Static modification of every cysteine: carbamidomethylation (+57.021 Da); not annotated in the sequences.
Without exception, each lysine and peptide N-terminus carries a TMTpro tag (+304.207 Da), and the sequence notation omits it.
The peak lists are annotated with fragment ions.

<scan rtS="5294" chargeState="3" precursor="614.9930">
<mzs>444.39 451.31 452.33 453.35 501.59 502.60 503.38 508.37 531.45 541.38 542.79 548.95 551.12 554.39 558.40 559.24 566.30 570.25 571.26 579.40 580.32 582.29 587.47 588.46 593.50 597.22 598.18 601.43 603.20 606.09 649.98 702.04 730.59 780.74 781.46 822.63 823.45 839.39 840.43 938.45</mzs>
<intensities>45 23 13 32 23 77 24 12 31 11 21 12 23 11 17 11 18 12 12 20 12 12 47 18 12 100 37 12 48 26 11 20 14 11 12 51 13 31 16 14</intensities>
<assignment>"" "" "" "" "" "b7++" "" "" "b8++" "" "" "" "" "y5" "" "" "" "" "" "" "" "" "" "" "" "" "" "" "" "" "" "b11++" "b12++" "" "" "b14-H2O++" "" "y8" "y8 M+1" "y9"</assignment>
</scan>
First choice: EDVGTVVGIDLGTTY
Match probability: 0.85
Mods: only the fixed ones; Calculated monoisotopic mass: 1841.9583 Da; Precursor mass error: -0.6 ppm; Matched intensity: 27%; Cleavages seen: 6 of 14; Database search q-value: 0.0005; Protein's organism: Homo sapiens; Measured neutral mass: 1841.957 Da; Termini: one end was not made by the enzyme

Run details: The sample was prepared from Homo sapiens. Sample details: material: retina (macular punch inferior to fovea); mixed in multiplex: post-mortem interval 12 h and 18 h, 7 donors; fraction: high pH fraction 21% acetonitrile. Enzymatic digestion was performed using trypsin. Tandem mass spectra were obtained on Orbitrap Eclipse by means of CID fragmentation. Low-resolution MS/MS; allow 0.5 m/z on fragment masses.